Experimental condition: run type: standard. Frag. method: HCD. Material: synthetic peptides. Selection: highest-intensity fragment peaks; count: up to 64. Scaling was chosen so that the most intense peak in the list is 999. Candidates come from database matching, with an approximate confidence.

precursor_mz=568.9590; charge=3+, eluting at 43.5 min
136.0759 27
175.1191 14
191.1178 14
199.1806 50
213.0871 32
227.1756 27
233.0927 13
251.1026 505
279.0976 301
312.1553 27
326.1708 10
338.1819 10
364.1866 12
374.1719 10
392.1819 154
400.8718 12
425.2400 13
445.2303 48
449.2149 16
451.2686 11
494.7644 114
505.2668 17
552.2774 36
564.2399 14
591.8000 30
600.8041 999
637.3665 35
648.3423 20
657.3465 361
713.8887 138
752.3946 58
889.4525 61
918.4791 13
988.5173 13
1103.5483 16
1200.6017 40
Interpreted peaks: 175.12: y1; 338.18: y2; 451.27: y3; 637.37: y5; 752.39: y6; 889.45: y7; 445.23: y7++; 988.52: y8; 494.76: y8++; 1103.55: y9; 552.28: y9++; 1200.60: y10; 600.80: y10++; 657.35: y11++; 713.89: y12++; 279.10: b2; 392.18: b3; 505.27: b4; 591.80: y10-H2O++; 648.34: y11-H2O++; 374.17: b3-H2O; 251.10: a2; 364.19: a3; 199.18: int. LL-CO; 213.09: int. PD; 227.18: int. LL; 312.16: int. PDV; 326.17: int. LPD; 425.24: int. LPDV; 449.21: int. PDVH; 564.24: int. PDVHD; 136.08: imm. Y
Ranked matches:
  DYLLPDVHDSVLYR | 0.99
Mods: none
Formula: C78H117N19O24
Theoretical neutral mass: 1703.8519 Da
Precursor mass error: +1.9 ppm
Bond coverage: 11 of 13
Order not shown by the fragments: D1-Y2, S10-V11